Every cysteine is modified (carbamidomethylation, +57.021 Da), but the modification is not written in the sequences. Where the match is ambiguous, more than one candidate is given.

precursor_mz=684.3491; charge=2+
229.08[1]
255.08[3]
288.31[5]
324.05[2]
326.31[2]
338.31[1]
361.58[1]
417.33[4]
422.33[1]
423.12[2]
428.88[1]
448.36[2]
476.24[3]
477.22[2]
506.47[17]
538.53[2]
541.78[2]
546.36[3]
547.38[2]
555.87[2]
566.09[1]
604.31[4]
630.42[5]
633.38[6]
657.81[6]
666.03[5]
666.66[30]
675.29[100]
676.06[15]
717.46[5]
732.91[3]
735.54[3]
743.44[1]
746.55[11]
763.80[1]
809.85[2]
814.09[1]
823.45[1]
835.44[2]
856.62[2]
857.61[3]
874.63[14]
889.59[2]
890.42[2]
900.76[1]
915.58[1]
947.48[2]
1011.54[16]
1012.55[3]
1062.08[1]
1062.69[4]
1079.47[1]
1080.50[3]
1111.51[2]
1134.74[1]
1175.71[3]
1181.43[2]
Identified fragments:
- y2 +LR, 288.31
- y3 +E, 417.33
- y4 +E, 546.36
- y5 +S, 633.38
- y6 +L, 746.55
- y7 +Q, 874.63
- y8 +H, 1011.54
- y8++, 506.47
- b7, 735.54
- b10 +SEE, 1080.50
- y7-H2O, 856.62
- y7-NH3, 857.61
- b5-H2O, 476.24
- b6-H2O, 604.31
- b7-H2O, 717.46
- b10-H2O, 1062.69
- b11-H2O, 1175.71
- precursor-H2O++, 675.29
- y8 M+1, 1012.55
Assignment: (ac)-GSAVHQLSEELR 0.85; other 0.15
Modifications: acetylation on the N-terminus | Precursor error: -0.3 ppm | Matched intensity: 64% | Protein match: Epiplakin (EPPK1, P58107) | Observed mass: 1366.684 Da | Order not shown by the fragments: G1-V4, L11-R12

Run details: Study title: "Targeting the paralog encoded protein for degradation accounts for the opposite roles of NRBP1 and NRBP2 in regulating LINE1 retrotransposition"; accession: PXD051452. The material is from Homo sapiens. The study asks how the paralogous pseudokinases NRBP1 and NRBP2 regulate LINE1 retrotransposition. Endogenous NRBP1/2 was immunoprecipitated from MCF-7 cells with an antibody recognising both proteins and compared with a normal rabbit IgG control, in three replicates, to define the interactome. Protein cleavage by trypsin. Fragment tolerance: 0.5 m/z.